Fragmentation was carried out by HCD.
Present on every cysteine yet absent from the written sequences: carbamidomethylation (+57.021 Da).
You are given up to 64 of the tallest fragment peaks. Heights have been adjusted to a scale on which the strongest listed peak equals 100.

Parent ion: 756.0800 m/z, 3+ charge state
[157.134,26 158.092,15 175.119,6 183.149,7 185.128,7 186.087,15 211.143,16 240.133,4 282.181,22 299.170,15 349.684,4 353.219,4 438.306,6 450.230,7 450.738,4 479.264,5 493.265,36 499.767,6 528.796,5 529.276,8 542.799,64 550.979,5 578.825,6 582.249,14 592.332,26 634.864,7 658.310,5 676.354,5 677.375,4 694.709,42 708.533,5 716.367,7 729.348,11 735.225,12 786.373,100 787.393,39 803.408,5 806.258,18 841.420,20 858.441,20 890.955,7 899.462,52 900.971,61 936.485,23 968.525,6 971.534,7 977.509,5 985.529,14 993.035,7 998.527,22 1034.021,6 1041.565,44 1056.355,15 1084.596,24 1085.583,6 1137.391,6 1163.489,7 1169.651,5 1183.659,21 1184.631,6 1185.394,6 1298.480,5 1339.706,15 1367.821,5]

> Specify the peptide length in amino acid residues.
The peptide is 24 residues long.

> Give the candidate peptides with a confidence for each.
ALPLAPNHLGGGAVVLGAESHASK
Assignment confidence: near certain

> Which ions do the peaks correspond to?
529.276: y5, 658.310: y6, 729.348: y7, 786.373: y8, 899.462: y9, 450.230: y9++, 998.527: y10, 499.767: y10++, 1339.706: y15, 900.971: y19++, 936.485: y20++, 993.035: y21++, 694.709: y22+++, 185.128: b2, 282.181: b3, 1041.565: b11, 1169.651: b13, 634.864: b14++, 157.134: a2, 183.149: internal LP-CO, 186.087: internal GGA, 211.143: internal LP